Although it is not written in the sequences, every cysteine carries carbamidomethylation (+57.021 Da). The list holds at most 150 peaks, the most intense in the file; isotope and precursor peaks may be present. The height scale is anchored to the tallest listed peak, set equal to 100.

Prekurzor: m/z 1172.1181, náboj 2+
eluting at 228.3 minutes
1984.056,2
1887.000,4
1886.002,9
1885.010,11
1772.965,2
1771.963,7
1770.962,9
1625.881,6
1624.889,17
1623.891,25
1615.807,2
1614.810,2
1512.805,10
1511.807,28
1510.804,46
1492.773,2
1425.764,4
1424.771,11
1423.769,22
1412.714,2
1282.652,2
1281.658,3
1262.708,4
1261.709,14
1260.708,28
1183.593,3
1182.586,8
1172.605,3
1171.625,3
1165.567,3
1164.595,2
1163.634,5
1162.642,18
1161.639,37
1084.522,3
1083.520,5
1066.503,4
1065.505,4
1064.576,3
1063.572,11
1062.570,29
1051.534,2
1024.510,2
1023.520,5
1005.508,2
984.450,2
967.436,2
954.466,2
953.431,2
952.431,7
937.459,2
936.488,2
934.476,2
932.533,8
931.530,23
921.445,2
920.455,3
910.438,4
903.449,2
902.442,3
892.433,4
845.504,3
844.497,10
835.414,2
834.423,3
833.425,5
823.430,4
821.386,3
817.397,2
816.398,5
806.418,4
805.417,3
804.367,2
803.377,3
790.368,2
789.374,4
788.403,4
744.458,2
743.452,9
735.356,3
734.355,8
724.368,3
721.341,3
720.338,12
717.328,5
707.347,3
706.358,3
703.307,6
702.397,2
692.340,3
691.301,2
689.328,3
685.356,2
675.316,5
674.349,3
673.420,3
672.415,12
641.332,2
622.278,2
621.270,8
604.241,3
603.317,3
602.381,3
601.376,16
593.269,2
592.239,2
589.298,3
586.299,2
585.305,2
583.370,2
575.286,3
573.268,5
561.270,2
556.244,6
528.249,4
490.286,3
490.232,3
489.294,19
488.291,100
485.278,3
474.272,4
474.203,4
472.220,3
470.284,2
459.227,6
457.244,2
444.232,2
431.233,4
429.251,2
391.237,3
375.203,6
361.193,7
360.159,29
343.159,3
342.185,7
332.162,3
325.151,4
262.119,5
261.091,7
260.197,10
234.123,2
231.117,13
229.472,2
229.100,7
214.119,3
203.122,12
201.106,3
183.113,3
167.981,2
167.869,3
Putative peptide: VMEVNFLSYVVMSTAALPMLK
ID confidence: 99%
Mass error: +5.5 ppm
Intensity explained: 78%
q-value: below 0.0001
From protein: 11-beta-hydroxysteroid dehydrogenase 1 (Hsd11b1, P50172)
Species: Mus musculus
Neutral mass: 2342.222 Da
Residues whose order the peaks leave open: V1-M2, L20-K21
Matched peaks:
201.11	int PM-28
203.12	a_2
214.12	int VN
229.10	int PM
231.12	b_2
234.12	int NF-28
260.20	y_2
261.09	int ME
262.12	int NF
332.16	a_3
342.19	int LPM
360.16	b_3
375.20	int NFL
391.24	y_3
431.23	a_4
459.23	b_4
474.20	int MEVN
474.27	int VNFL
488.29	y_4
489.29	y_4 isotope
490.23	int EVNF
556.24	b_5-17
573.27	b_5
601.38	y_5
602.38	y_5 isotope
672.42	y_6
673.42	y_6 isotope
692.34	a_6
703.31	b_6-17
720.34	b_6
721.34	b_6 isotope
743.45	y_7
744.46	y_7 isotope
816.40	b_7-17
817.40	b_7-17 isotope
833.43	b_7
834.42	b_7 isotope
844.50	y_8
845.50	y_8 isotope
902.44	b_8-18
903.45	b_8-18 isotope
920.46	b_8
931.53	y_9
932.53	y_9 isotope
1062.57	y_10
1063.57	y_10 isotope
1064.58	y_10 2nd isotope
1065.51	b_9-18
1066.50	b_9-17
1083.52	b_9
1084.52	b_9 isotope
1161.64	y_11
1162.64	y_11 isotope
1165.57	b_10-17
1182.59	b_10
1183.59	b_10 isotope
1260.71	y_12
1261.71	y_12 isotope
1262.71	y_12 2nd isotope
1281.66	b_11
1282.65	b_11 isotope
1423.77	y_13
1424.77	y_13 isotope
1425.76	y_13 2nd isotope
1510.80	y_14
1511.81	y_14 isotope
1512.81	y_14 2nd isotope
1623.89	y_15
1624.89	y_15 isotope
1625.88	y_15 2nd isotope
1770.96	y_16
1771.96	y_16 isotope
1772.97	y_16 2nd isotope
1885.01	y_17
1886.00	y_17 isotope
1887.00	y_17 2nd isotope
1984.06	y_18

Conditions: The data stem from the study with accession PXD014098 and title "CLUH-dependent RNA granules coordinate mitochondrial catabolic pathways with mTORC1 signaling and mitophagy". The sample comes from Mus musculus. The study asks how the mRNA-binding protein CLUH organises mitochondrial metabolism in liver cells in response to nutrients. Label-free proteomics compared primary hepatocytes from liver-specific Cluh knockout mice and wild-type littermates, under basal glucose-rich medium and after 2 h of HBSS starvation. Enzymatic digestion was performed using trypsin. MS/MS on Q Exactive, fragmentation by HCD.